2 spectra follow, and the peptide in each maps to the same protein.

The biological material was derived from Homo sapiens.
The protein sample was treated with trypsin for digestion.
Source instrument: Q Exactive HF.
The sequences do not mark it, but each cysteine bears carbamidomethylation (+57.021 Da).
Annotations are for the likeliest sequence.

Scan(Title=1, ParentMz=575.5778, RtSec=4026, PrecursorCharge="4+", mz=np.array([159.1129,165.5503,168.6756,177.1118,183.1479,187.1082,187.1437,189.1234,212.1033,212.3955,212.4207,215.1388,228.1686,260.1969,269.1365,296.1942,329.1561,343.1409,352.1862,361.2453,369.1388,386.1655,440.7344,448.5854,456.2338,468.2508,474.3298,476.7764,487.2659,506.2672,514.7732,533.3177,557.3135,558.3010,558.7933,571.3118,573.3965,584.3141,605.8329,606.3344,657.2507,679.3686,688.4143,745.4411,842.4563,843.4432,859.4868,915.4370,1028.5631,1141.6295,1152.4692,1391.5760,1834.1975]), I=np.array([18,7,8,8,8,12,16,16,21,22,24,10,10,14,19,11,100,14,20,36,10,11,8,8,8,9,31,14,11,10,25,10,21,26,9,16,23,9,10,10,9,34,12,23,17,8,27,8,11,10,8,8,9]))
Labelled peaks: {"260.1969": "y(2)", "361.2453": "y(3)", "474.3298": "y(4)", "573.3965": "y(5)", "688.4143": "y(6)", "745.4411": "y(7)", "859.4868": "y(8)", "228.1686": "b(2)", "487.2659": "b(5)", "558.3010": "b(6)", "514.7732": "b(10)++", "1141.6295": "b(11)", "571.3118": "b(11)++", "842.4563": "y(8)-NH3", "1028.5631": "y(10)-NH3", "440.7344": "b(9)-NH3++", "506.2672": "b(10)-NH3++", "343.1409": "internal-PNM", "386.1655": "internal-VNGD"}
Likeliest peptide: KVAGMAKPNMIISVNGDVITIK [confident, 99%]

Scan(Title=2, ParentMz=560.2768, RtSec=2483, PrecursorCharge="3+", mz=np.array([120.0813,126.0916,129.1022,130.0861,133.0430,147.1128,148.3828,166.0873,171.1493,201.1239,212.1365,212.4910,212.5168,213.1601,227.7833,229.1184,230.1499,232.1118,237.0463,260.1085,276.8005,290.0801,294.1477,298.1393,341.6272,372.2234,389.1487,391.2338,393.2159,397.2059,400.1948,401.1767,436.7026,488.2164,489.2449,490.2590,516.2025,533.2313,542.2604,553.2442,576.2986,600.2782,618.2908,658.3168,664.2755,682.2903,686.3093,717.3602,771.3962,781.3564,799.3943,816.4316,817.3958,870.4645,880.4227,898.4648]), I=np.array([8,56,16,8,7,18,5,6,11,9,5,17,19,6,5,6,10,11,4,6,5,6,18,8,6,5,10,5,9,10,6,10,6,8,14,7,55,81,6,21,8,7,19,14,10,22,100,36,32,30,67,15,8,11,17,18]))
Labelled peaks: {"147.1128": "y(1)", "294.1477": "y(2)", "393.2159": "y(3)", "553.2442": "y(4)", "682.2903": "y(5)", "781.3564": "y(6)", "880.4227": "y(7)", "401.1767": "b(3)", "516.2025": "b(4)", "686.3093": "b(5)", "799.3943": "b(6)", "400.1948": "b(6)++", "898.4648": "b(7)", "129.1022": "y(1)-H2O", "130.0861": "y(1)-NH3", "230.1499": "y(2)-CH4SO", "489.2449": "y(4)-CH4SO", "618.2908": "y(5)-CH4SO", "664.2755": "y(5)-H2O", "717.3602": "y(6)-CH4SO", "816.4316": "y(7)-CH4SO", "490.2590": "b(8)-H2O++", "658.3168": "a(5)", "771.3962": "a(6)", "870.4645": "a(7)", "201.1239": "internal-VE-CO", "213.1601": "internal-LV", "229.1184": "internal-VE", "290.0801": "internal-EC", "389.1487": "internal-VEC", "488.2164": "internal-VVEC", "126.0916": "K(ac)-NH3 immonium", "133.0430": "C(cam) immonium"}
Likeliest peptide: REDDK[+42.0106]LVVECVM[+15.9949]K [confident, 99%]

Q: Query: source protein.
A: Fatty acid-binding protein, adipocyte (FABP4, P15090).

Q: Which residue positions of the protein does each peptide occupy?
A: KVAGMAKPNMIISVNGDVITIK (32-53), REDDKLVVECVMK (109-121).

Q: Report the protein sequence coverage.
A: The sequence coverage is 35 of 132 residues, equal to 27%.